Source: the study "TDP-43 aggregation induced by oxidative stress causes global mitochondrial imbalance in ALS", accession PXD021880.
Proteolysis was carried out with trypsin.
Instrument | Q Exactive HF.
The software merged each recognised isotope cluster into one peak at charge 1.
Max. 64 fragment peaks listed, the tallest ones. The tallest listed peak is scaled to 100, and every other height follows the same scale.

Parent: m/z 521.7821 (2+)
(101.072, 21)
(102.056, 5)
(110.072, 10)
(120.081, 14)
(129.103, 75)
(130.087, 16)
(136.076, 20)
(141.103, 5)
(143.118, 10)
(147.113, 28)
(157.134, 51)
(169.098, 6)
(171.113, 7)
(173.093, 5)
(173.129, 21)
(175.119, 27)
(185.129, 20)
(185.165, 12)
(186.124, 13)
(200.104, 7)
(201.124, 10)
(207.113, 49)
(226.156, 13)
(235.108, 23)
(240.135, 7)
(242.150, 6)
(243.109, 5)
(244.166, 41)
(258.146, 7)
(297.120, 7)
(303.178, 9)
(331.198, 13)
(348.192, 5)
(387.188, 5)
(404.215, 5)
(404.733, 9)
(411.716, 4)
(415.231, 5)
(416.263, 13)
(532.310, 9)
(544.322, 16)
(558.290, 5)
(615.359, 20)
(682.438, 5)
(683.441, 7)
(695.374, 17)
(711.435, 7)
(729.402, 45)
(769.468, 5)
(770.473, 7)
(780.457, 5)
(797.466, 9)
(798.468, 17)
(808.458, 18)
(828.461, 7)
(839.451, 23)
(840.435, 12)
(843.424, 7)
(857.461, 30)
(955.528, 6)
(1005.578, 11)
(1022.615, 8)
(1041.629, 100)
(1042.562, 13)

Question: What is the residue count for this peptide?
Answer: 8 residues in total.

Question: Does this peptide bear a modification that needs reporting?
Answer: Negative.

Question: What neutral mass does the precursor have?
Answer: The value is 1041.550 Da, the product of (m/z − 1.00728) and 2.

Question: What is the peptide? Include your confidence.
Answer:
#1 SFLYKQEK, near certain

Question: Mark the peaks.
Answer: {"y1-H2O": 129.103, "a2": 207.113, "y1": 147.113, "b2": 235.108, "imm. Q": 101.072, "imm. Y": 136.076, "y6": 808.458, "y5": 695.374, "y1-NH3": 130.087, "imm. F": 120.081, "precursor": 1042.562, "y4": 532.310, "y6²⁺": 404.733, "y2-H2O": 258.146, "y7": 955.528, "b3": 348.192, "y3-NH3": 387.188, "y3": 404.215, "imm. E": 102.056}